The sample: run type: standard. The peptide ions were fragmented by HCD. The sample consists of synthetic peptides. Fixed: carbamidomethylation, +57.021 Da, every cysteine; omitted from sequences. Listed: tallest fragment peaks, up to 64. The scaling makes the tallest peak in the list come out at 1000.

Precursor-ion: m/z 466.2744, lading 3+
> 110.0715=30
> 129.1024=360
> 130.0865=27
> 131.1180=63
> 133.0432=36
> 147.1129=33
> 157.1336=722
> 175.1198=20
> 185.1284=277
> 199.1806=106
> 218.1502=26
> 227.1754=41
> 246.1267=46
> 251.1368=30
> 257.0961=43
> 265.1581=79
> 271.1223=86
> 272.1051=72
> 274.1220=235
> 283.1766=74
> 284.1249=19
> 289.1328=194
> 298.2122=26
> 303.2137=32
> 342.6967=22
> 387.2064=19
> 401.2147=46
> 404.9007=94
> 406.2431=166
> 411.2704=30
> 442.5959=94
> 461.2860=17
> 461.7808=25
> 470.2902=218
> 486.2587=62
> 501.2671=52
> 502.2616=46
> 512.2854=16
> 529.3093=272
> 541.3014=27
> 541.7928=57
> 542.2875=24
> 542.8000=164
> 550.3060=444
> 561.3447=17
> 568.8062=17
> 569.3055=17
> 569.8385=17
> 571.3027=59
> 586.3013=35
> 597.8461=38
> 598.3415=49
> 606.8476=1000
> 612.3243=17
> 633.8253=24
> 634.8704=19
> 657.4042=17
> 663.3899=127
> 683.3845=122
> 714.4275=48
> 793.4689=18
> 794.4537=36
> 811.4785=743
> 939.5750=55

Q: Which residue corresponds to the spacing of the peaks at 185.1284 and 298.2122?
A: The interval measures 113.0838 and matches leucine or isoleucine (L/I), residue mass 113.0841.

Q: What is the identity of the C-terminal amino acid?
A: It is lysine (K).

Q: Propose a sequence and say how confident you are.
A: {"ALLCKPGKPERK": "99%"}

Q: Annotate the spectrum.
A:
129.1024  y1-H2O
130.0865  y1-NH3
133.0432  Imm-C(cam)
147.1129  y1
157.1336  a2
185.1284  b2
199.1806  internal LL-CO
227.1754  internal LL
246.1267  internal LC-CO
265.1581  y4++
274.1220  internal LC
283.1766  internal KPG
289.1328  internal CK
298.2122  b3
303.2137  y2
387.2064  internal LLC
404.9007  y10+++
406.2431  y7++
411.2704  internal KPGK
442.5959  y11+++
461.2860  y8-H2O++
461.7808  y8-NH3++
470.2902  y8++
512.2854  y4-NH3
529.3093  y4
541.3014  y9-H2O++
541.7928  y9-NH3++
550.3060  y9++
569.3055  b5-NH3
597.8461  y10-H2O++
606.8476  y10++
657.4042  y5
663.3899  y11++
683.3845  b6
714.4275  y6
793.4689  y7-H2O
794.4537  y7-NH3
811.4785  y7
939.5750  y8